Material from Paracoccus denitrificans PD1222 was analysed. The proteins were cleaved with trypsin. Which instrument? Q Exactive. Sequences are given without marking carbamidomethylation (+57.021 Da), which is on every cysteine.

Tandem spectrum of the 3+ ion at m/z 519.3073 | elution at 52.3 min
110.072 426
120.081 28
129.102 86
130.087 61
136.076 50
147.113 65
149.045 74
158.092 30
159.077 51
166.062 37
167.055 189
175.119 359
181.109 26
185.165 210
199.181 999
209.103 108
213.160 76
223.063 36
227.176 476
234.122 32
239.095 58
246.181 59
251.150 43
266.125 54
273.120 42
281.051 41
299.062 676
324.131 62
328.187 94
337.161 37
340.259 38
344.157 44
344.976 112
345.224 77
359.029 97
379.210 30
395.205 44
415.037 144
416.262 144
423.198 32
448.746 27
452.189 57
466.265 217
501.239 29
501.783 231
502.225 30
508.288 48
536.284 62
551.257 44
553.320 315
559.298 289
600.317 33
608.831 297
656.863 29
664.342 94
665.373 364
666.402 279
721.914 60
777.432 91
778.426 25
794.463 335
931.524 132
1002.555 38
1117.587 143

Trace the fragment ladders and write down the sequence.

The neutral mass calculated from the precursor m/z 519.3073 and charge 3+ is 1554.900 Da.

y series, read from the C-terminus, starting from water plus a proton (19.018):
y1 175.119: +156.101 = R
y3 345.224: +170.105 = a gap that may be A + V, or G + L/I (this step gives no order)
y4 416.262: +71.038 = A
y5 553.320: +137.058 = H
y6 666.402: +113.082 = L/I
y7 794.463: +128.061 = Q
y8 931.524: +137.061 = H
y9 1002.555: +71.031 = A
y10 1117.587: +115.032 = D
End of the y ladder to MH+: 438.32 = an unresolved gap

b series (read from the N-terminus; start 1.007, a proton):
b2 227.176: +226.169 = perhaps L/I + L/I
b3 340.259: +113.083 = L/I

Between the cleavages of b 340.259 and y 1117.587, by the precursor mass: 99.07 = V

Partial sequence: <gap 226.169>LVDAHQLHA<gap 170.105>R. Any L could be I.

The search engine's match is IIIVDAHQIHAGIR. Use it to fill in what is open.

226.169 Da is II, whose residues add up to 226.168.
170.105 Da is GI, whose residues add up to 170.106.
Peptide mass: 1554.899 Da (calculated).

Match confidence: high, 99%
Marked peaks:
| m/z | ion |
|---|---|
| 110.07 | imm(H) |
| 158.09 | y1-NH3 |
| 175.12 | y1 |
| 181.11 | internal AH-CO |
| 185.17 | internal IV-CO |
| 199.18 | a2 |
| 209.10 | internal AH |
| 213.16 | internal IV |
| 227.18 | b2 |
| 251.15 | internal IH |
| 266.13 | internal HQ |
| 324.13 | internal DAH |
| 328.19 | internal IVD |
| 337.16 | internal AHQ |
| 340.26 | b3 |
| 345.22 | y3 |
| 379.21 | internal HQI |
| 416.26 | y4 |
| 423.20 | internal VDAH |
| 452.19 | internal DAHQ |
| 466.27 | y8++ |
| 501.78 | y9++ |
| 553.32 | y5 |
| 559.30 | y10++ |
| 600.32 | y11-NH3++ |
| 608.83 | y11++ |
| 656.86 | y12-NH3++ |
| 665.37 | y12++ |
| 666.40 | y6 |
| 721.91 | y13++ |
| 777.43 | y7-NH3 |
| 794.46 | y7 |
| 931.52 | y8 |
| 1002.56 | y9 |
| 1117.59 | y10 |